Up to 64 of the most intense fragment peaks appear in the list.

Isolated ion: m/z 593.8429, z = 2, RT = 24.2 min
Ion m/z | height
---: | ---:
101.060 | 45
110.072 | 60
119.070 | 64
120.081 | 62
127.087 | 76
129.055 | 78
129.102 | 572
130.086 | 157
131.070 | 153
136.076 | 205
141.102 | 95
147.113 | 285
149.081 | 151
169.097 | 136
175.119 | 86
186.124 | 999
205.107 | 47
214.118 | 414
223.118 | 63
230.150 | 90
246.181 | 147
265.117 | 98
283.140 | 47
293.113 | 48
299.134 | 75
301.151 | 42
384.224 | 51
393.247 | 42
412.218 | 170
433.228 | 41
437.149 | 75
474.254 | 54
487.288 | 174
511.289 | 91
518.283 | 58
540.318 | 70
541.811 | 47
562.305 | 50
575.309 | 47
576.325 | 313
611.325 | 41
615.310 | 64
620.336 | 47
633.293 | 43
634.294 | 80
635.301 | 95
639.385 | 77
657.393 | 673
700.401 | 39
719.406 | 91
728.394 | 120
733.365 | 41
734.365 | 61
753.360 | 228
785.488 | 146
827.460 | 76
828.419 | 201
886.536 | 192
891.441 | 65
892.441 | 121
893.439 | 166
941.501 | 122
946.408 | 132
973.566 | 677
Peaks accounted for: 147.11 = y1 +K, 246.18 = y2 +V, 657.39 = y6, 785.49 = y7 +K, 393.25 = y7++, 886.54 = y8 +T, 973.57 = y9 +S, 487.29 = y9++, 214.12 = b2 +NV, 301.15 = b3 +S, 828.42 = b8, 941.50 = b9 +I, 129.10 = y1-H2O, 130.09 = y1-NH3, 639.39 = y6-H2O, 283.14 = b3-H2O, 186.12 = a2, 230.15 = internal TK, 299.13 = internal PSN, 412.22 = internal PSNI, 511.29 = internal PSNIV
Best candidate: NVSTKPSNIVK, probability 99%
Modified residues: none
Theoretical neutral mass: 1185.6717 Da
Precursor mass error: -0.4 ppm
Cleavages seen: 7 of 10
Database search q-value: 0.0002
Source protein: E3 ubiquitin-protein ligase RBBP6 (RBBP6, Q7Z6E9)
Residues: 1351-1361
Protein's organism: Homo sapiens
Neutral mass: 1185.671 Da
Residues whose order the peaks leave open: N1-V2, P6-N8

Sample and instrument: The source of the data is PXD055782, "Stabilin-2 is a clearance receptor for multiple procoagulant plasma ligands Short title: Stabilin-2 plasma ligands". Sample from Homo sapiens. Proteolysis: trypsin. Acquisition: HCD on Q Exactive.